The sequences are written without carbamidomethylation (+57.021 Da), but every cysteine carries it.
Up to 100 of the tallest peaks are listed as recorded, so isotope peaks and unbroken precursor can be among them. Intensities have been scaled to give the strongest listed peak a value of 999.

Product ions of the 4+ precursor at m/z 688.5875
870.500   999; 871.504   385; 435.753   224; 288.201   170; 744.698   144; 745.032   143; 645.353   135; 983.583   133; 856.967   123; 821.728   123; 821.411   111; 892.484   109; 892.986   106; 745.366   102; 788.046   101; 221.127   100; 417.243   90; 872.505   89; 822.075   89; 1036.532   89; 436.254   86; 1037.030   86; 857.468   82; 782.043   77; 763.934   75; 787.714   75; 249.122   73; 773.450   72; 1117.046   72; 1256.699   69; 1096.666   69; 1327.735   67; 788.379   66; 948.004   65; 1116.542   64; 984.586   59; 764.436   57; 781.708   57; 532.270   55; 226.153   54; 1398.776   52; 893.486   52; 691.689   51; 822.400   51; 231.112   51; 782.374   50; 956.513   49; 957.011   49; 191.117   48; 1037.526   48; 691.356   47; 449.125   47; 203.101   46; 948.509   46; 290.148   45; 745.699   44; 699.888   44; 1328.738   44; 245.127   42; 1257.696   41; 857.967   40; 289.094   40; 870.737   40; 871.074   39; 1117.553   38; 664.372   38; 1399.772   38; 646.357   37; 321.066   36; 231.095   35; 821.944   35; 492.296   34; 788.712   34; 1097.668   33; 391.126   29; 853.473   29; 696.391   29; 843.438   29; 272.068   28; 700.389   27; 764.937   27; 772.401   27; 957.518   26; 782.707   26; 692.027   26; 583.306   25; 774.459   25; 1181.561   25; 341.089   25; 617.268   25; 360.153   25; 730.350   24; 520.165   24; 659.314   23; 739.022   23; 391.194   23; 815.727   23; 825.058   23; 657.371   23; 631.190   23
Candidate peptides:
1. AAFTECCQAADKAACLLPKLDELR, probability 99%
Chemical formula: C116H191N33O38S3
Calculated monoisotopic mass: 2750.3190 Da
Error: +0.7 ppm
Explained intensity: 84%
Backbone bonds with an ion: 19 of 23
Protein match: Albumin (ALB, P02768)
Location: 187-210
Organism: Homo sapiens
Neutral mass: 2750.321 Da
Order not shown by the fragments: A1-F3, A10-D11, L23-R24
Fragment matches:
870.500  y7+
871.504  y7+ isotope
435.753  y7++
288.201  y2+
744.698  y19+++
745.032  y19+++ isotope
645.353  y5+
983.583  y8+
856.967  y15++
892.484  y16++
892.986  y16++ isotope
745.366  y19+++ 2nd isotope
788.046  y20+++ isotope
221.127  int FT-CO
417.243  y3+
872.505  y7+ 2nd isotope
1036.532  y18++
436.254  y7++ isotope
1037.030  y18++ isotope
857.468  y15++ isotope
763.934  y13++
787.714  y20+++
249.122  int FT
773.450  y6+
1117.046  y19++ isotope
1256.699  y10+
1096.666  y9+
1327.735  y11+
788.379  y20+++ 2nd isotope
948.004  y17-NH3++
1116.542  y19++
984.586  y8+ isotope
764.436  y13++ isotope
532.270  y4+
226.153  int PK
1398.776  y12+
893.486  y16++ 2nd isotope
691.689  y18+++ isotope
231.112  int FT-H2O
956.513  y17++
957.011  y17++ isotope
1037.526  y18++ 2nd isotope
691.356  y18+++
449.125  int CCQ
203.101  int TE-CO
948.509  y17-NH3++ isotope
290.148  b3+
745.699  y19+++ 3rd isotope
699.888  y12++
1328.738  y11+ isotope
1257.696  y10+ isotope
857.967  y15++ 2nd isotope
289.094  int CQ
1117.553  y19++ 2nd isotope
664.372  y11++
1399.772  y12+ isotope
646.357  y5+ isotope
321.066  int CC
231.095  int TE
492.296  y8++
788.712  y20+++ 3rd isotope
1097.668  y9+ isotope
391.126  int TEC
853.473  y7-NH3+
696.391  int PKLDEL
700.389  y12++ isotope
764.937  y13++ 2nd isotope
957.518  y17++ 2nd isotope
692.027  y18+++ 2nd isotope
583.306  int PKLDE
774.459  y6+ isotope
520.165  int CCQA
391.194  b4+

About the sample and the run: The sample under study is from Homo sapiens. Sample details: material: urine; method: MStern blot, Q Exactive, 75 min gradient, DDA. The proteins had been digested by trypsin. These are HCD spectra.